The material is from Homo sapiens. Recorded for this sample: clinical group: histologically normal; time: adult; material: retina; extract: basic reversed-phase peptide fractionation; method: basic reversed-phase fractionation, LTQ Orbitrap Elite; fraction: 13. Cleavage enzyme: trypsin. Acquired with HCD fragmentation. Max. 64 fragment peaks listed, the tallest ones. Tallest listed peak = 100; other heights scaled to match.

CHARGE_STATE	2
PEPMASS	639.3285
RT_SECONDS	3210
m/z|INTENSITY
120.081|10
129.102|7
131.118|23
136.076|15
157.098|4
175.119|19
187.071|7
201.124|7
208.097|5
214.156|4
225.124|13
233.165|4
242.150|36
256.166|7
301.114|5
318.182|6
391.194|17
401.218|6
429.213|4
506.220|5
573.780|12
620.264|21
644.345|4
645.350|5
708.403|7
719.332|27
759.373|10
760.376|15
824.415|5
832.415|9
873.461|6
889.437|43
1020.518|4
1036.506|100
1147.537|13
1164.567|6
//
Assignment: IQFGLVNDTDR 0.99
Precursor error: +1.0 ppm
Explained intensity: 70%
Backbone bonds with an ion: 9 of 10
Neutral mass: 1276.642 Da
Fragment ions: 1036.51 [y9]; 889.44 [y8]; 242.15 [b2]; 719.33 [y6]; 620.26 [y5]; 175.12 [y1]; 391.19 [y3]; 225.12 [b2-NH3]; 1147.54 [y10-NH3]; 573.78 [y10-H2O++]; 120.08 [imm F]; 832.42 [y7]; 318.18 [internal-FGL]; 1164.57 [y10]; 506.22 [y4]; 214.16 [a2]; 429.21 [b4-NH3]